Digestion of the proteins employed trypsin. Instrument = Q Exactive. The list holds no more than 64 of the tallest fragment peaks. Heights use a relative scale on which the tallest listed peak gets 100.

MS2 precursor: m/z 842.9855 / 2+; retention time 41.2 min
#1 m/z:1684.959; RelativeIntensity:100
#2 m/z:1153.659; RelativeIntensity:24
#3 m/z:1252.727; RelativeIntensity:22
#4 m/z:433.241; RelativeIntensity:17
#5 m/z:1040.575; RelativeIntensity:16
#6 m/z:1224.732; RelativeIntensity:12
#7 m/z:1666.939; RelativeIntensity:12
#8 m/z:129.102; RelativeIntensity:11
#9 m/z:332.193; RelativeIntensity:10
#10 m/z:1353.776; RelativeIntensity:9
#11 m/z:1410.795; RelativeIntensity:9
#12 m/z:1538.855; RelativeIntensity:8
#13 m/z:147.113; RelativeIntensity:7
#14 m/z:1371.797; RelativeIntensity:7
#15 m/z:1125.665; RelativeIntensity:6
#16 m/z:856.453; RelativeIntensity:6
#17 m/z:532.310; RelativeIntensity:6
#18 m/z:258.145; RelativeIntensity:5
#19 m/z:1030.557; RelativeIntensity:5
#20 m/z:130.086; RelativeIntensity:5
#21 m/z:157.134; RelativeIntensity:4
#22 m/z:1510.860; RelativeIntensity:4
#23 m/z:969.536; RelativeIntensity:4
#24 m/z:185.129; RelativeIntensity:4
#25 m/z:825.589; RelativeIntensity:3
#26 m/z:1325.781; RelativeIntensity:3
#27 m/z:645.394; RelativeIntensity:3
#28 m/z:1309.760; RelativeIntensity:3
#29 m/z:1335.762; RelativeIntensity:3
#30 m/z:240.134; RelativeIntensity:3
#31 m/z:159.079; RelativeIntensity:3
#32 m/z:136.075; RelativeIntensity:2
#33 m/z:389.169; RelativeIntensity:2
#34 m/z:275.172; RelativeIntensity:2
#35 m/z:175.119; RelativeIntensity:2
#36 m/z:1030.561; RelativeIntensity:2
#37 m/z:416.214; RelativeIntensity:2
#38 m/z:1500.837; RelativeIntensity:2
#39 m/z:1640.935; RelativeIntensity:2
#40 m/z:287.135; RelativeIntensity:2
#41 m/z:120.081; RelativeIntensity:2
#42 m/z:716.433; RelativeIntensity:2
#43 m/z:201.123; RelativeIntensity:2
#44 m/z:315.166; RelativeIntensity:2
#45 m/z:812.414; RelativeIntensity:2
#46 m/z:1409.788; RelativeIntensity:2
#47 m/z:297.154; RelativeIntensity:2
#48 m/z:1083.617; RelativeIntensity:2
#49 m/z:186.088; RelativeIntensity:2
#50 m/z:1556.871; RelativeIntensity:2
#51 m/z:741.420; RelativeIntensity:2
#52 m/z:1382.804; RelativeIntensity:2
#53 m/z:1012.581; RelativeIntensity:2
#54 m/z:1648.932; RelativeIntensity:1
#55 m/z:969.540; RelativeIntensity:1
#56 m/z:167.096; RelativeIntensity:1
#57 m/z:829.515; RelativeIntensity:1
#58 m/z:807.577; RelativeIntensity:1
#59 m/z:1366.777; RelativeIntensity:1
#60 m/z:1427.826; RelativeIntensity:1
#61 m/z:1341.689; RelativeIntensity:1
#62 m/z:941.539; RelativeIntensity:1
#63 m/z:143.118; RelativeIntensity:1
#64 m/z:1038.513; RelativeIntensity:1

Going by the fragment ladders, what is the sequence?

Converting the precursor at m/z 842.9855 (2+) to neutral mass gives 1683.956 Da.

Here is the y series, read from the C-terminus and starting from water plus a proton (19.018):
y1 147.113: +128.095 = K
y2 275.172: +128.059 = Q
y3 332.193: +57.021 = G
y4 433.241: +101.048 = T
y5 532.310: +99.069 = V
y6 645.394: +113.084 = L/I
y7 716.433: +71.039 = A
y8 829.515: +113.082 = L/I
y(n) 1371.797: +542.282 = unidentified residues
y(n) 1500.837: +129.040 = E
Spacing between the final y ion and MH+: 184.13 = a gap consistent with A + L/I

Beginning at a proton (1.007), read the b ions from the N-terminus:
b2 185.129: +184.122 = a gap consistent with A + L/I
b(n) 741.420: +556.291 = unidentified residues
b(n) 856.453: +115.033 = D
b(n) 969.536: +113.083 = L/I
b(n) 1040.575: +71.039 = A
b(n) 1153.659: +113.084 = L/I
b(n) 1252.727: +99.068 = V
b(n) 1353.776: +101.049 = T
b(n) 1410.795: +57.019 = G
b(n) 1538.855: +128.060 = Q
Difference between MH+ less water and the last b ion: 128.10 = K

Across the two ladders, b 741.420 to the complement of y 1371.797: 427.25 = unidentified residues

So far the sequence reads [184.122]E[427.25]DLALVTGQK, with masses in place of the unread parts. L is written for L/I.

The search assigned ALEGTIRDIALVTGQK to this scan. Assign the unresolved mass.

AL accounts for the 184.122 gap (calc. 184.121).
GTIR accounts for the 427.25 gap (calc. 427.254).
Its calculated mass is 1683.952 Da, and the precursor gives 1683.956.

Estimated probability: 0.99
Fragment matches: 1684.96 prec+; 1153.66 b11+; 1252.73 b12+; 433.24 y4+; 1040.58 b10+; 1224.73 a12+; 129.10 y1-H2O+; 332.19 y3+; 1353.78 b13+; 1410.80 b14+; 1538.86 b15+; 147.11 y1+; 1371.80 y13+; 1125.67 a11+; 856.45 b8+; 532.31 y5+; 258.15 y2-NH3+; 130.09 y1-NH3+; 157.13 a2+; 1510.86 a15+; 969.54 b9+; 185.13 b2+; 1325.78 a13+; 645.39 y6+; 1335.76 b13-H2O+; 275.17 y2+; 416.21 y4-NH3+; 1500.84 y14+; 287.14 internal-TGQ; 716.43 y7+; 201.12 internal-VT; 315.17 y3-NH3+; 1083.62 y10-NH3+; 186.09 internal-GQ; 741.42 b7+; 1382.80 a14+; 1012.58 a10+; 829.52 y8+; 941.54 a9+